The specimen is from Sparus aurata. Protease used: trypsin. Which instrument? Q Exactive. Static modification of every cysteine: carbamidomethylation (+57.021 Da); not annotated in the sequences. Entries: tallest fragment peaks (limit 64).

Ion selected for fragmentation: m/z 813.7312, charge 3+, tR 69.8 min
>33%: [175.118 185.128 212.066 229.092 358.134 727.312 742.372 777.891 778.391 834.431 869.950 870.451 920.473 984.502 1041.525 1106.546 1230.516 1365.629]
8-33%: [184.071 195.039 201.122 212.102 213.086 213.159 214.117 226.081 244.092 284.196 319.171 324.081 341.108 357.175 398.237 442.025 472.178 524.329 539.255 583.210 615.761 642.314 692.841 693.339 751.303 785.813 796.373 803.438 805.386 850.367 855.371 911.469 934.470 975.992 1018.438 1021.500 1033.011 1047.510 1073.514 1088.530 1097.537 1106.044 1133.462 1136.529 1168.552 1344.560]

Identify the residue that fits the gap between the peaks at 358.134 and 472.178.
Gap 114.044: asparagine (N), residue mass 114.043.

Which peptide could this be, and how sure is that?
NNENQTALAVTQAECRDVLHR (almost certain)

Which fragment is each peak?
175.118 [y1] | 524.329 [y4] | 642.314 [y10(2+)] | 692.841 [y11(2+)] | 742.372 [y12(2+)] | 777.891 [y13(2+)] | 834.431 [y14(2+)] | 869.950 [y15(2+)] | 920.473 [y16(2+)] | 984.502 [y17(2+)] | 1041.525 [y18(2+)] | 1106.044 [y19(2+)] | 229.092 [b2] | 358.134 [b3] | 472.178 [b4] | 911.469 [y16-18(2+)] | 975.992 [y17-17(2+)] | 1033.011 [y18-17(2+)] | 1097.537 [y19-17(2+)] | 212.066 [b2-17] | 341.108 [b3-17] | 583.210 [b5-17] | 201.122 [internal VT] | 213.159 [internal VL] | 226.081 [internal NE-18] | 244.092 [internal NE] | 693.339 [y11(2+) iso1] | 778.391 [y13(2+) iso1] | 870.451 [y15(2+) iso1] | 1106.546 [y19(2+) iso1]
Further peaks fit a co-eluting peptide: IAVNPDYQGMGYGSR (2+, m/z 814.38): 185.128 [b2] | 284.196 [b3] | 319.171 [y3] | 398.237 [b4] | 539.255 [y5] | 727.312 [y7] | 855.371 [y8] | 1018.438 [y9] | 1133.462 [y10] | 1230.516 [y11] | 1344.560 [y12]